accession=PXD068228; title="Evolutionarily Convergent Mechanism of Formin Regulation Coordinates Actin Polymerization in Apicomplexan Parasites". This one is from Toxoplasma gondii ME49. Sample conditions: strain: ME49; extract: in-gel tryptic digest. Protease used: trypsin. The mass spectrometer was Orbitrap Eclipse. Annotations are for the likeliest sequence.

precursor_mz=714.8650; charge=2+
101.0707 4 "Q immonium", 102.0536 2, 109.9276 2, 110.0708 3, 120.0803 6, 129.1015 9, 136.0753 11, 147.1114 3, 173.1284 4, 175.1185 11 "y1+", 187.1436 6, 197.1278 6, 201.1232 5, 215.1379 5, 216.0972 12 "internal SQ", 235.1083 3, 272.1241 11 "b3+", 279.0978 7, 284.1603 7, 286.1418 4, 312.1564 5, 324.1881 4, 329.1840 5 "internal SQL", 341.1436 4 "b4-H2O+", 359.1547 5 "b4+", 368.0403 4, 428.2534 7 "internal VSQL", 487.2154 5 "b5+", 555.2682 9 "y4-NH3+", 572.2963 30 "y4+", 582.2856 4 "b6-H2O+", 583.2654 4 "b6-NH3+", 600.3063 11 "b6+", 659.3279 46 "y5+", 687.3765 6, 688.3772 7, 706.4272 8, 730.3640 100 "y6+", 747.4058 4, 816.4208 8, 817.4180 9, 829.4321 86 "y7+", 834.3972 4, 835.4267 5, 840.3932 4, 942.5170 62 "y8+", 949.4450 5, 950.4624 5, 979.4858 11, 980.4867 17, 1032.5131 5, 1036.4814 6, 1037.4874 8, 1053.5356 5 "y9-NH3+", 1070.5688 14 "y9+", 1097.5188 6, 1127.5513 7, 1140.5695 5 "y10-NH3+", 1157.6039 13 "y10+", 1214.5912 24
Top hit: GDVSQLVASPNWR
Reliability: 0.99
Mods: none; Chemical formula: C62H97N19O20; Precursor mass error: -0.2 ppm; Explained intensity: 65%; Protein's organism: Toxoplasma gondii